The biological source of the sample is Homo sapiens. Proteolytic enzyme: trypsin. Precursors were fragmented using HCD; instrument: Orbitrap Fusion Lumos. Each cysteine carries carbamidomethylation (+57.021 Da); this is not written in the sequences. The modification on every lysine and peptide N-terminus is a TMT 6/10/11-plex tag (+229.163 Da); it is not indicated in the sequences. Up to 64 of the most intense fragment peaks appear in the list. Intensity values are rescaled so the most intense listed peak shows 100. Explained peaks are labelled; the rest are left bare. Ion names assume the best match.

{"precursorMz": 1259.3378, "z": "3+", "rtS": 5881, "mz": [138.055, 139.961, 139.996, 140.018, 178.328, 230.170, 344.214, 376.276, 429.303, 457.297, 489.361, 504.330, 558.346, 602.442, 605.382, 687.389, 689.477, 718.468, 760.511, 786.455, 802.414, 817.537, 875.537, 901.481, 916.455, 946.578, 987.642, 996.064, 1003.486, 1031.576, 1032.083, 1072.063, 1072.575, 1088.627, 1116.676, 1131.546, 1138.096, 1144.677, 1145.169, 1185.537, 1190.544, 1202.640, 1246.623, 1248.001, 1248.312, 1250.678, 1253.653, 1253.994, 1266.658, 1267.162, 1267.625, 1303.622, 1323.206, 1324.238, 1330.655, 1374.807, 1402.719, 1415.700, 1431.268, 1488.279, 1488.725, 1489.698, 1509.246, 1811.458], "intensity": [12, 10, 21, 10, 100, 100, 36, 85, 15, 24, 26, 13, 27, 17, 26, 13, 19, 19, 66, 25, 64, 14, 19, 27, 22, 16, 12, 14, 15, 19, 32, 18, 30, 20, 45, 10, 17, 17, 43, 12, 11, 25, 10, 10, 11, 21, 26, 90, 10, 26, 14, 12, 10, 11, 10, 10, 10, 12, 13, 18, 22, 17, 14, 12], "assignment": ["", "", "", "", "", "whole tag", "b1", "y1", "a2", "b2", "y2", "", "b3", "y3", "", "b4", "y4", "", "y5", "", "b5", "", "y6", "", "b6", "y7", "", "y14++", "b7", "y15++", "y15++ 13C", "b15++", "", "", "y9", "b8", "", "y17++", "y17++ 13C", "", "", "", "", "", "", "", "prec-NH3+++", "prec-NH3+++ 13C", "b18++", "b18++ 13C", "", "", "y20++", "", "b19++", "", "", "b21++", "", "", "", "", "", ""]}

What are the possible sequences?
NLTEDNSQNQDLIAKMEEQGLADASLLK
Match confidence: 0.99
Apparently also in the isolation window: LGGTIDDCELVEGLVLTQK/2 at m/z 1259.70, with y2 504.330; y3 605.382; y4 718.468; b6 786.455; y5 817.537; b7 901.481; y7 987.642